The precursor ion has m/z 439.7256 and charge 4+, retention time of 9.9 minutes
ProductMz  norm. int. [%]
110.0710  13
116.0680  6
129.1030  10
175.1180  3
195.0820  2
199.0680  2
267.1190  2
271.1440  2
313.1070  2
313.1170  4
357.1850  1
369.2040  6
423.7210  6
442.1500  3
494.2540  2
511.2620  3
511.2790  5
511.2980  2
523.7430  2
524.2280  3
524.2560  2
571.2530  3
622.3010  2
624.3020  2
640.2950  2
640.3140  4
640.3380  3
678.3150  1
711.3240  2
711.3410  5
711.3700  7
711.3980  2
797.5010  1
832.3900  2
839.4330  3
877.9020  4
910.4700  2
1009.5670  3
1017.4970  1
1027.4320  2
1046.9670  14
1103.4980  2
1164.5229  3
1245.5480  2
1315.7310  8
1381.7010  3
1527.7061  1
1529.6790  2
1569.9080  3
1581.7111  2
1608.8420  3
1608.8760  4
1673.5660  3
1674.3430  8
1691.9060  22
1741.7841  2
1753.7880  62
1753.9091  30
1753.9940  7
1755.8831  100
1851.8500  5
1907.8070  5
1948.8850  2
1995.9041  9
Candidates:
1. M[Oxidation]DNEIKVAKAEAAGHR (good, 90%)
Calculated mass: 1754.8734 Da; Error: -0.0 ppm; Matched intensity: 39%; Cleavages seen: 9 of 15; Protein match: Tumor necrosis factor receptor superfamily member 10B (TNFRSF10B, O14763); Protein positions: 364-379; Precursor neutral mass: 1754.873 Da; Residues the ladder does not order: D2-K6, G14-H15
Fragment ions: 110.0710 (immonium H), 175.1180 (y1), 199.0680 (b2-CH4SO), 313.1170 (b3-CH4SO), 369.2040 (y3), 423.7210 (b7^2), 442.1500 (b4-CH4SO), 494.2540 (y5-NH3), 511.2790 (y5), 622.3010 (y6-H2O), 640.3140 (y6), 711.3410 (y7), 839.4330 (y8), 910.4700 (y9), 1009.5670 (y10), 1581.7111 (b15), 1608.8420 (y15), 1755.8831 (precursor)

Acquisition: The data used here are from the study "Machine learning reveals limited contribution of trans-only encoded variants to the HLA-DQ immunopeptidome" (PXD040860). The sample was sourced from Homo sapiens. Sample conditions: run type: fraction series; strain: IHW09052; material: HLA-homozygous B lymphoblastoid cells; medium: RPMI with 15% fetal bovine serum and sodium pyruvate; extract: HLA-DQ-bound peptides (SPVL3 antibody affinity eluate); fraction: RP-HPLC fraction 17. Keep in mind that nobody digested this sample with a protease before measuring it. The instrument was TripleTOF 5600.